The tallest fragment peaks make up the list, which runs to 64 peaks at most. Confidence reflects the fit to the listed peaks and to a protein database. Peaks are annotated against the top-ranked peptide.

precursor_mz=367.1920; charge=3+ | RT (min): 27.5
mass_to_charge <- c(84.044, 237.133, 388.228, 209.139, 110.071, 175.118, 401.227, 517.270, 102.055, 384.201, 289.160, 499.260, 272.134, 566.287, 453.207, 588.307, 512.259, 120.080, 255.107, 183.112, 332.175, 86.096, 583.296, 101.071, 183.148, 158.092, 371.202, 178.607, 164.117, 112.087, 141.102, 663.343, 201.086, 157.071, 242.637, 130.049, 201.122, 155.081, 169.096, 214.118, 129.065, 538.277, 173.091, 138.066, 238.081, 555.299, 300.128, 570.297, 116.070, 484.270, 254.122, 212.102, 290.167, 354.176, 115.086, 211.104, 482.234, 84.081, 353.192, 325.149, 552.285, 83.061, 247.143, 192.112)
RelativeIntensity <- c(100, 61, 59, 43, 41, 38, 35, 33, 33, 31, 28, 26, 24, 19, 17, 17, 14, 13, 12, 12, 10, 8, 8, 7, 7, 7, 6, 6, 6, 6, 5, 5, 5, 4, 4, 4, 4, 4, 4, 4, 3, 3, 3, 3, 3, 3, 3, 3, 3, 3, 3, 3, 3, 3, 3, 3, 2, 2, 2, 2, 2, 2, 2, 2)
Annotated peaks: Imm-E-H2O (84.044) | Imm-Q (101.071) | Imm-E (102.055) | Imm-H (110.071) | Imm-R-NH3 (112.087) | Imm-F (120.080) | y1-NH3 (158.092) | int AE-CO (173.091) | y1 (175.118) | int AE (201.086) | a2 (209.139) | int VN (214.118) | b2 (237.133) | int VF (247.143) | y2-NH3 (272.134) | y2 (289.160) | y3-NH3 (371.202) | b3 (384.201) | y3 (388.228) | y4-H2O (499.260) | b4 (512.259) | y4 (517.270) | a5 (555.299) | y5-H2O (570.297) | b5 (583.296) | y5 (588.307)
Candidates, best first:
* HVFQAEVNR (confidence 99%)
Modifications: none; Calculated mass: 1098.5570 Da; Bond coverage: 7 of 8; From protein: HSP90B (MEDL_30204, A0A8S3S5L7); Residues: 78-86; Species: Mytilus edulis; Precursor neutral mass: 1098.554 Da

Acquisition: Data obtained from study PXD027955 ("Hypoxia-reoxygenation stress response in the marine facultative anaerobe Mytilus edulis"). In terms of species, the sample is from Mytilus edulis. Experimental condition: material: digestive gland mitochondria; extract: phosphoprotein enrichment; treatment: normoxic control. The enzyme used for digestion was trypsin. Instrument used: Q Exactive.